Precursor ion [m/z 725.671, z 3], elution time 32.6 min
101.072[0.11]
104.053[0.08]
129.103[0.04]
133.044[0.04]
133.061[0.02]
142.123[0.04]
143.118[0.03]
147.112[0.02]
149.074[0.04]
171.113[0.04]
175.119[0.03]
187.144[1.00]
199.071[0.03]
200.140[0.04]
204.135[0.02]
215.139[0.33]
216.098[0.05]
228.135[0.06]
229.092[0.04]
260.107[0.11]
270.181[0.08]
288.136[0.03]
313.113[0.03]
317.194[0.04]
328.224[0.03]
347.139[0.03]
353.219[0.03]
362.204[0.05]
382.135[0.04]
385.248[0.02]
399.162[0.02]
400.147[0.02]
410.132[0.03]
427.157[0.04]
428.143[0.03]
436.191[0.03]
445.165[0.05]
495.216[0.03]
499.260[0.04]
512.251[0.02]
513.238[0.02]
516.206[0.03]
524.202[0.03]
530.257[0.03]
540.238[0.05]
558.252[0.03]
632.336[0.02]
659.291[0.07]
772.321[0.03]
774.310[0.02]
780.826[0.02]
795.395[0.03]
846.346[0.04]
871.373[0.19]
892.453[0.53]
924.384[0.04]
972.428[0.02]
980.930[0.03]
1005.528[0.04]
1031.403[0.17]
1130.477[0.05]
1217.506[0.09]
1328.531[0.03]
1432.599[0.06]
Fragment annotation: 147.112: y1 +K, 204.135: y2 +G, 362.204: y4 +GT, 499.260: y5 +H, 659.291: y6 +C(cam), 774.310: y7 +D, 871.373: y8 +P, 436.191: y8++, 1031.403: y9 +C(cam), 516.206: y9++, 1130.477: y10 +V, 1217.506: y11 +S, 1432.599: y13 +SQ, 780.826: y14++ +Q, 846.346: y15++ +M, 924.384: y17++ +GV, 980.930: y18++ +L, 215.139: b2 +TI, 328.224: b3 +L, 385.248: b4 +G, 129.103: y1-H2O, 1328.531: y12-NH3, 772.321: y14-NH3++, 972.428: y18-NH3++, 187.144: a2, 143.118: internal LG-CO, 171.113: internal LG, 216.098: internal QS, 260.107: internal MQ, 270.181: internal LGV, 288.136: internal GVM, 347.139: internal MQS, 101.072: immonium Q, 104.053: immonium M, 133.044: immonium C(cam)
Proposed sequence: TILGVMQSQSVC(cam)PDC(cam)HGTGK
Conf.: confident
Modified residues: carbamidomethylation on C12 and carbamidomethylation on C15
Formula: C88H147N27O31S3
Monoisotopic mass: 2173.9918 Da
Intensity explained: 68%
Cleavages seen: 16 of 19
Neutral mass: 2173.991 Da
Likely also present: ESNNLPYSLDAAR [z=2] - 175.119: y1, 317.194: y3, 445.165: b4, 558.252: b5, 632.336: y6, 795.395: y7, 892.453: y8

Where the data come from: Digest: trypsin. The mass spectrometer used was Q Exactive HF, with HCD as the fragmentation method.